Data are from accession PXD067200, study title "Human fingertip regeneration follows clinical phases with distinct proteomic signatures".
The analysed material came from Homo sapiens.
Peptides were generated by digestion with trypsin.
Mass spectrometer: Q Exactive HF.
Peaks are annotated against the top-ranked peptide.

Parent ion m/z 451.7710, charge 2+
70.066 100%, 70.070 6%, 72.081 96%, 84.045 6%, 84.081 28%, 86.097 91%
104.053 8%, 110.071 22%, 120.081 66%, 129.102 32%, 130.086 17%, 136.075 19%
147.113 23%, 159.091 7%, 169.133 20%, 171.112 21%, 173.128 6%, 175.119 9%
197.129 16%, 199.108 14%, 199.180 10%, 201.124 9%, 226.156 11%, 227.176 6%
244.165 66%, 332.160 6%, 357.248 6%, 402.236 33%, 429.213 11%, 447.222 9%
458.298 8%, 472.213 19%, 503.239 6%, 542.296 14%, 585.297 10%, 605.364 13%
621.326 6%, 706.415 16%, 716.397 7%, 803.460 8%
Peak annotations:
y1 +K	147.113
y2 +P	244.165
y3 +I	357.248
y4 +T	458.298
y5 +F	605.364
y6 +T	706.415
y7 +P	803.460
y7 2+	402.236
b2 +VP	197.129
y1-H2O	129.102
y1-NH3	130.086
y2-H2O	226.156
a2	169.133
internal PT-CO	171.112
internal PT	199.108
internal PTFT	447.222
P immonium	70.066
V immonium	72.081
K-NH3 immonium	84.081
L/I immonium	86.097
F immonium	120.081
Interpretation: VPTFTIPK
Match confidence: 99%
Precursor mass error: +0.2 ppm
Bond coverage: 7 of 7
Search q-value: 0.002
Source protein: Apolipoprotein B-100 (APOB, P04114)
Location: 1337-1344
Taxon: Homo sapiens
Precursor neutral mass: 901.527 Da
Termini: one end was not made by the enzyme
Order taken from the database: none